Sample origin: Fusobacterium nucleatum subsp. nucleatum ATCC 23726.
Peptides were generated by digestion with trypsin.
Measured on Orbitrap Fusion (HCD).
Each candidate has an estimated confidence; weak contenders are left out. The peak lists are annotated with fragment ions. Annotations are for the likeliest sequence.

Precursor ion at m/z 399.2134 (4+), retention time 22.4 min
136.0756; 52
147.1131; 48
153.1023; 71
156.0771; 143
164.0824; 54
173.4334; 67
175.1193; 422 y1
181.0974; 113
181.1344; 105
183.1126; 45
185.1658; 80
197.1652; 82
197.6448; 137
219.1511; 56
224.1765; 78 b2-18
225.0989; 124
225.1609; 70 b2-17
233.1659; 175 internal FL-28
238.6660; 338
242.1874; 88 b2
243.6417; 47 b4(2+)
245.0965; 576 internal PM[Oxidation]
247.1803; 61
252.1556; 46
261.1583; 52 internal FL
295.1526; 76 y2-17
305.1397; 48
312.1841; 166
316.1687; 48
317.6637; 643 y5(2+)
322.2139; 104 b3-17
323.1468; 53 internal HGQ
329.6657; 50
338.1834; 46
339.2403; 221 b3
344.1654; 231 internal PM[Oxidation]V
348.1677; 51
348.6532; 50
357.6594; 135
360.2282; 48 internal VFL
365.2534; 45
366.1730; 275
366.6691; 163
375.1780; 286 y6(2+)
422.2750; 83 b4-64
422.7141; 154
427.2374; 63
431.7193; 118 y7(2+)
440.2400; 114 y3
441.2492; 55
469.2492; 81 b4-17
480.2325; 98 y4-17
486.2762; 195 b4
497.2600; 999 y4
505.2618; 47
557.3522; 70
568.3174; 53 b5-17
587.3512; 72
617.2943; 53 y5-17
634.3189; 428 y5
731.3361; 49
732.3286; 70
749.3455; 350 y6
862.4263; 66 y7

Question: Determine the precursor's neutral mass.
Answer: With 1.00728 as the proton mass, (m/z − 1.00728) × 4 = 1592.824 Da.

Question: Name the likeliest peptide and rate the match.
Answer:
* KIPM[Oxidation]VFLN[Deamidated]HGQHR, confident

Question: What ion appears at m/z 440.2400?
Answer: You are looking at y3 at m/z 440.2400, which corresponds to the last 3 residues (QHR), charge 1+.